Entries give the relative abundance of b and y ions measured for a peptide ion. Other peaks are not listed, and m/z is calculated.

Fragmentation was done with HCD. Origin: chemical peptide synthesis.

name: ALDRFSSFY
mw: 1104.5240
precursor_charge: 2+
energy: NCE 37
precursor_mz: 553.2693
peaks:
  182.081: 1.00  # y1
  185.128: 0.10  # b2
  300.155: 0.03  # b3
  329.150: 0.17  # y2
  456.257: 0.23  # b4
  603.325: 0.06  # b5
  690.357: 0.17  # b6
  777.389: 0.77  # b7
  806.383: 0.08  # y6
  921.410: 0.30  # y7
  924.457: 0.26  # b8
  1034.494: 0.05  # y8

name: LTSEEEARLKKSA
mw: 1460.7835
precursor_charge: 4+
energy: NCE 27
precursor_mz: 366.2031
peaks:
  177.087: 0.22  # y2
  215.139: 0.24  # b2
  258.505: 0.05  # y7³⁺
  301.519: 0.01  # y8³⁺
  302.171: 0.02  # b3
  305.182: 0.21  # y3
  351.735: 0.09  # y6²⁺
  387.253: 0.60  # y7²⁺
  387.547: 0.01  # y10³⁺
  416.558: 0.19  # y11³⁺
  429.242: 0.01  # b11³⁺
  431.214: 0.05  # b4
  433.277: 0.03  # y4
  450.240: 0.16  # y12³⁺
  451.775: 0.61  # y8²⁺
  516.296: 1.00  # y9²⁺
  546.361: 0.02  # y5
  560.256: 0.01  # b5
  580.817: 0.89  # y10²⁺
  624.333: 0.79  # y11²⁺
  702.462: 0.02  # y6
  773.499: 0.03  # y7
  902.542: 0.03  # y8
  1031.584: 0.02  # y9

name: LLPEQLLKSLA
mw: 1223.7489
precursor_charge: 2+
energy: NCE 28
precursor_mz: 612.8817
peaks:
  203.139: 0.02  # y2
  227.175: 0.09  # b2
  290.171: 0.01  # y3
  324.228: 0.01  # b3
  386.750: 0.01  # y7²⁺
  418.266: 0.03  # y4
  451.271: 0.01  # y8²⁺
  453.271: 0.01  # b4
  468.300: 0.01  # b8²⁺
  499.798: 1.00  # y9²⁺
  511.816: 0.02  # b9²⁺
  531.350: 0.03  # y5
  556.340: 0.02  # y10²⁺
  568.358: 0.01  # b10²⁺
  581.329: 0.04  # b5
  644.434: 0.02  # y6
  694.413: 0.01  # b6
  772.493: 0.03  # y7
  807.497: 0.01  # b7
  901.535: 0.01  # y8
  935.592: 0.01  # b8
  998.588: 0.10  # y9
  1022.624: 0.02  # b9
  1111.672: 0.01  # y10
  1135.708: 0.01  # b10

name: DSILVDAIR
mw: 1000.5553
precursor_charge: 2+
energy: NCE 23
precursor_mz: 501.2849
peaks:
  175.119: 0.04  # y1
  203.066: 0.12  # b2
  287.171: 0.01  # y5²⁺
  288.203: 0.03  # y2
  316.150: 0.44  # b3
  343.713: 0.04  # y6²⁺
  359.240: 0.07  # y3
  400.255: 0.22  # y7²⁺
  429.234: 0.29  # b4
  443.771: 0.01  # y8²⁺
  474.267: 0.47  # y4
  528.303: 0.08  # b5
  573.336: 0.94  # y5
  643.330: 0.01  # b6
  686.420: 1.00  # y6
  714.367: 0.01  # b7
  799.504: 0.11  # y7
  827.451: 0.01  # b8
  886.536: 0.01  # y8

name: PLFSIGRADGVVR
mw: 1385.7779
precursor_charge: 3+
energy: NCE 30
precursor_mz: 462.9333
peaks:
  175.119: 0.06  # y1
  211.144: 0.13  # b2
  358.213: 0.02  # b3
  415.236: 0.04  # y8²⁺
  430.277: 0.07  # y4
  445.245: 0.01  # b4
  471.778: 0.03  # y9²⁺
  515.294: 0.23  # y10²⁺
  588.828: 1.00  # y11²⁺
  616.341: 0.03  # y6
  645.370: 0.48  # y12²⁺

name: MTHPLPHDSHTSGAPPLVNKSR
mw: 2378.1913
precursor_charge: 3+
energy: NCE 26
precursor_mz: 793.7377
peaks:
  370.154: 0.27  # b3
  455.777: 0.23  # y8²⁺
  580.291: 0.07  # b5
  627.788: 0.07  # b11²⁺
  699.815: 0.07  # b13²⁺
  725.892: 0.06  # y14²⁺
  735.333: 0.29  # b14²⁺
  813.494: 0.09  # y7
  900.461: 0.26  # y17²⁺
  910.547: 0.32  # y8
  929.430: 0.08  # b8
  957.003: 0.11  # y18²⁺
  1005.529: 1.00  # y19²⁺
  1038.605: 0.09  # y10
  1125.637: 0.09  # y11

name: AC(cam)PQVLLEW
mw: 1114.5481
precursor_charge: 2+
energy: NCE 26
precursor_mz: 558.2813
peaks:
  205.097: 1.00  # y1
  334.140: 0.25  # y2
  556.255: 0.51  # b5
  669.339: 0.65  # b6
  782.423: 0.55  # b7
  884.488: 0.44  # y7
  911.466: 0.38  # b8

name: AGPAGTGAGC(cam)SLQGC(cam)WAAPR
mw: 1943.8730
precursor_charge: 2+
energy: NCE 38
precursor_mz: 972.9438
peaks:
  129.066: 0.04  # b2
  175.119: 0.27  # y1
  226.119: 0.58  # b3
  272.172: 1.00  # y2
  297.156: 0.12  # b4
  343.209: 0.29  # y3
  354.177: 0.05  # b5
  414.246: 0.24  # y4
  455.225: 0.03  # b6
  512.246: 0.03  # b7
  583.283: 0.03  # b8
  600.325: 0.15  # y5
  760.356: 0.12  # y6
  817.377: 0.54  # y7
  945.436: 0.40  # y8
  1058.520: 0.21  # y9
  1145.552: 0.35  # y10
  1305.583: 0.16  # y11
  1362.604: 0.51  # y12
  1433.641: 0.15  # y13
  1490.663: 0.32  # y14
  1591.710: 0.09  # y15
  1648.732: 0.11  # y16

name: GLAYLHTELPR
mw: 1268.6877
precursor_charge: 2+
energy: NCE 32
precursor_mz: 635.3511
peaks:
  171.113: 0.26  # b2
  175.119: 0.05  # y1
  242.150: 0.49  # b3
  272.172: 0.16  # y2
  376.706: 0.34  # y6²⁺
  385.256: 0.15  # y3
  405.213: 0.17  # b4
  433.248: 0.16  # y7²⁺
  514.298: 0.14  # y4
  514.780: 0.21  # y8²⁺
  518.297: 0.05  # b5
  550.298: 0.31  # y9²⁺
  606.840: 0.04  # y10²⁺
  615.346: 0.57  # y5
  655.356: 0.09  # b6
  752.405: 1.00  # y6
  756.404: 0.03  # b7
  865.489: 0.50  # y7
  885.446: 0.04  # b8
  998.531: 0.05  # b9
  1028.552: 0.25  # y8
  1099.589: 0.17  # y9

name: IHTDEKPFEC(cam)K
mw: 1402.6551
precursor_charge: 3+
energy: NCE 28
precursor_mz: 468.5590
peaks:
  147.113: 0.17  # y1
  251.150: 0.48  # b2
  307.143: 0.11  # y2
  340.657: 0.37  # y5²⁺
  352.198: 0.04  # b3
  467.225: 0.18  # b4
  469.226: 1.00  # y7²⁺
  526.740: 0.08  # y8²⁺
  549.267: 0.06  # b9²⁺
  577.263: 0.66  # y9²⁺
  583.254: 0.06  # y4
  596.267: 0.05  # b5
  645.793: 0.23  # y10²⁺
  680.307: 0.52  # y5